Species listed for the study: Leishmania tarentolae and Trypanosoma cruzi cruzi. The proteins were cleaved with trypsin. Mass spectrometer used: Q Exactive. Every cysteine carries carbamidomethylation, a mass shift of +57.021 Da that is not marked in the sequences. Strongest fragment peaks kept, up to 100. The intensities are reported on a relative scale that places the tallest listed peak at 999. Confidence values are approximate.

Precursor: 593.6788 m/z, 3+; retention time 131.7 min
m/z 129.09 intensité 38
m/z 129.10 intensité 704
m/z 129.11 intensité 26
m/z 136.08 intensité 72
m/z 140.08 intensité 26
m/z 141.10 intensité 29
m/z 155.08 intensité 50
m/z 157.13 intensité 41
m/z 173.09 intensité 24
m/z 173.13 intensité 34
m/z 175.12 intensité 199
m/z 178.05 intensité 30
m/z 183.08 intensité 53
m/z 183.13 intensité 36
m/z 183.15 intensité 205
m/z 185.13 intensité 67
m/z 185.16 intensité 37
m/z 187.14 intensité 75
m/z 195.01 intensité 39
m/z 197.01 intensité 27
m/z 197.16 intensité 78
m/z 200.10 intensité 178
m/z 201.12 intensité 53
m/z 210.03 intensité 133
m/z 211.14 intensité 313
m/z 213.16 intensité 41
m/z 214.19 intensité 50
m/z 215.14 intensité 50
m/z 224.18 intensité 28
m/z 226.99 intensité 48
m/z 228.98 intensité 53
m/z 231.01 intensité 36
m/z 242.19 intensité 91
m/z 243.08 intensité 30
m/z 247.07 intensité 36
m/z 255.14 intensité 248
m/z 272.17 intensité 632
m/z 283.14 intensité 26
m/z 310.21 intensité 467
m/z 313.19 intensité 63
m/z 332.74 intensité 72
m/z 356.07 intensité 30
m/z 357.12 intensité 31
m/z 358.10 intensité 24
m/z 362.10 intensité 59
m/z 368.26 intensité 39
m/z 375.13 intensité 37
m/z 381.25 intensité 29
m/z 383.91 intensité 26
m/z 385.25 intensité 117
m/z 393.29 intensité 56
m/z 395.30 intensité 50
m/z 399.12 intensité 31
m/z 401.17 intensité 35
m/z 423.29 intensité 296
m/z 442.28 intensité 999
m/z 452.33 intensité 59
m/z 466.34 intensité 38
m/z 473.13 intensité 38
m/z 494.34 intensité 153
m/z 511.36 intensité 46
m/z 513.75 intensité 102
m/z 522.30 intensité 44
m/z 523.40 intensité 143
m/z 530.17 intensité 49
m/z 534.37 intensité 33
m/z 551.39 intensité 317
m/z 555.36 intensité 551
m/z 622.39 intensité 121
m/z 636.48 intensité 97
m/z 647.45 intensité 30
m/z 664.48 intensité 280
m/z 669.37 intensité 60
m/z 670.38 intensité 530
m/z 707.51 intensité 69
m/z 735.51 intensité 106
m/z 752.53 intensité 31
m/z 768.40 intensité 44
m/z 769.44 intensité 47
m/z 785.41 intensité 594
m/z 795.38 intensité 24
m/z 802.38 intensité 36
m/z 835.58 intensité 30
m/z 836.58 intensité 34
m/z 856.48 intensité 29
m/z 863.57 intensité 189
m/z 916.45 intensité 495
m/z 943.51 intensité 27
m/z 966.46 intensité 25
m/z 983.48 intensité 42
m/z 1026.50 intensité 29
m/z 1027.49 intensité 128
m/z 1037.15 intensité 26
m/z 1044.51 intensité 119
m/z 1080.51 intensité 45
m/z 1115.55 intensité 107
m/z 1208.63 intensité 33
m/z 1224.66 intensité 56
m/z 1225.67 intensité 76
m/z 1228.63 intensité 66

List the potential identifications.
KIPLVLAQMDDLGIPR [almost certain]

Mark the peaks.
442.28 y4, 272.17 y2, 785.41 y7, 555.36 y5, 670.38 y6, 916.45 y8, 310.21 internal-PLV, 551.39 b5, 211.14 internal-IP, 423.29 internal-IPLV, 664.48 b6, 255.14 y2-NH3, 183.15 internal-IP-CO, 175.12 y1, 863.57 b8, 200.10 internal-AQ, 494.34 internal-PLVLA, 523.40 a5, 1027.49 y9-NH3, 622.39 internal-PLVLAQ, 1044.51 y9, 385.25 y3, 1115.55 y10, 735.51 b7, 513.75 y9-H2O++, 636.48 a6, 242.19 b2, 1225.67 b11 iso1, 332.74 b6++, 707.51 a7, 185.13 internal-LA, 1228.63 y11, 313.19 internal-LAQ, 362.10 internal-MDD, 452.33 b4, 1224.66 b11, 214.19 a2, 157.13 internal-LA-CO, 213.16 internal-LV, 368.26 b7++, 185.16 internal-LV-CO, 375.13 internal-QMD, 247.07 internal-MD, 401.17 internal-DDLG, 534.37 b5-NH3, 647.45 b6-NH3, 1026.50 y9-H2O, 381.25 internal-LGIP, 224.18 b2-H2O, 129.11 Imm-R

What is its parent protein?
Uncharacterized protein (ECC02_005518, A0A7J6Y4Y3, Trypanosoma cruzi), residues 351 to 366 (not unique: other genes encoding it, 3).